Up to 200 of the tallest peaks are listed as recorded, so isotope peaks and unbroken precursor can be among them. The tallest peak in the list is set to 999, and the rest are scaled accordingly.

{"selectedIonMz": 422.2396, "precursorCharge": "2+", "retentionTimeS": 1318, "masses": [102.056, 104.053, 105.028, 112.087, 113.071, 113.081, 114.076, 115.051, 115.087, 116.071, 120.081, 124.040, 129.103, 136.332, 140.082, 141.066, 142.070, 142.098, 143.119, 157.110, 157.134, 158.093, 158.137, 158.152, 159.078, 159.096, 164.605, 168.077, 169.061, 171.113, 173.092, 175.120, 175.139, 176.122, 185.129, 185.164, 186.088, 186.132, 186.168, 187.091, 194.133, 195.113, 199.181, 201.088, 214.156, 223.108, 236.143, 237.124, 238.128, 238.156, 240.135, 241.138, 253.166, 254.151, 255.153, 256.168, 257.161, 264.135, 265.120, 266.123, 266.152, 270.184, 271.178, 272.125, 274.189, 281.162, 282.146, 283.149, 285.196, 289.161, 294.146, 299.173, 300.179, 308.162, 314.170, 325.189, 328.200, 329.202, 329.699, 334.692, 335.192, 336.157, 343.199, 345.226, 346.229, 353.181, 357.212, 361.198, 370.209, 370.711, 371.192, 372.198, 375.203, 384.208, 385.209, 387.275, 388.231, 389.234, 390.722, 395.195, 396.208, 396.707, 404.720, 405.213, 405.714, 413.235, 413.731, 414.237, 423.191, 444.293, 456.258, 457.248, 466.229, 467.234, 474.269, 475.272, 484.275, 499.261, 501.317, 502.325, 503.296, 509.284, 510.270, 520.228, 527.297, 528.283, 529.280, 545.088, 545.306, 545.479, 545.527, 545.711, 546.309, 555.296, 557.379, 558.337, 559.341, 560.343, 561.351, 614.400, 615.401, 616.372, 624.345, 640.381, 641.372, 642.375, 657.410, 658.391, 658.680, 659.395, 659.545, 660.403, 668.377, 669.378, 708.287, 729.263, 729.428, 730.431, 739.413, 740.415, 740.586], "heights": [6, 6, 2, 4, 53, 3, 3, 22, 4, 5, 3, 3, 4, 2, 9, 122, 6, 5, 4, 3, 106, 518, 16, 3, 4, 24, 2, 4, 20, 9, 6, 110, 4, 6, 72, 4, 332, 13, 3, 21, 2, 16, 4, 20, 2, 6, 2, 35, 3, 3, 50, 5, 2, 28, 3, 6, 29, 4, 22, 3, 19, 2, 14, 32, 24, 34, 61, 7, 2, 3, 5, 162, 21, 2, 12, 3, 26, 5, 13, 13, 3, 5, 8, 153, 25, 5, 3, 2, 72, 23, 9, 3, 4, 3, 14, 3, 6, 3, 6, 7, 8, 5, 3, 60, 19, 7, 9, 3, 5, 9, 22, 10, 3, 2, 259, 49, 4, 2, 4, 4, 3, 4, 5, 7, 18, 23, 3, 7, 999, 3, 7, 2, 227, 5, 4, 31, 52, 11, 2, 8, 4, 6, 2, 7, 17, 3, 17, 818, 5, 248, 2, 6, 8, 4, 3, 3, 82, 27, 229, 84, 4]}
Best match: NALAEAVR
Probability: 0.99
Molecular formula: C35H62N12O12 | Theoretical neutral mass: 842.4610 Da | Error: +4.3 ppm | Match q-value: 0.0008 | Protein: Chaperonin GroEL (groEL, A0A1M6E6S5) | Location: 21-28 | Measured neutral mass: 842.465 Da | Termini: one end was not made by the enzyme
Fragment matches: 102.056 immonium E, 112.087 immonium R-NH3, 143.119 int. AV-CO, 157.110 y1-H2O, 157.134 int. AL-CO, 158.093 a2, 158.137 int. AL-CO isotope, 168.077 b2-H2O, 169.061 b2-NH3, 171.113 int. AV, 173.092 int. AE-CO, 175.120 y1, 176.122 y1 isotope, 185.129 int. AL, 186.088 b2, 186.132 int. AL isotope, 187.091 b2 isotope, 201.088 int. AE, 256.168 int. ALA, 257.161 y2-NH3, 271.178 a3, 272.125 int. AEA, 274.189 y2, 281.162 b3-H2O, 282.146 b3-NH3, 283.149 b3-NH3 isotope, 299.173 b3, 300.179 b3 isotope, 314.170 int. LAE, 328.200 y3-NH3, 329.202 y3-NH3 isotope, 329.699 y6^2, 345.226 y3, 346.229 y3 isotope, 353.181 b4-NH3, 370.209 b4, 371.192 int. AEAV, 372.198 int. AEAV isotope, 385.209 int. ALAE, 413.235 p-H2O^2, 413.731 p-NH3^2, 456.258 y4-H2O, 474.269 y4, 475.272 y4 isotope, 527.297 y5-H2O, 528.283 y5-NH3, 545.306 y5, 640.381 y6-H2O, 658.391 y6, 659.395 y6 isotope, 660.403 y6 2nd isotope, 729.428 y7, 730.431 y7 isotope

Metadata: The sample derives from Desulfofundulus sp. TPOSR. Sample details: strain: TPOSR (DSM 110707); genome: GCF_011393055.1; material: cells; treatment: lactate (20 mM) as electron donor; time: mid-exponential phase. Digestion enzyme: trypsin. The measurements used Orbitrap Exploris 480 as the mass spectrometer and HCD for fragmentation.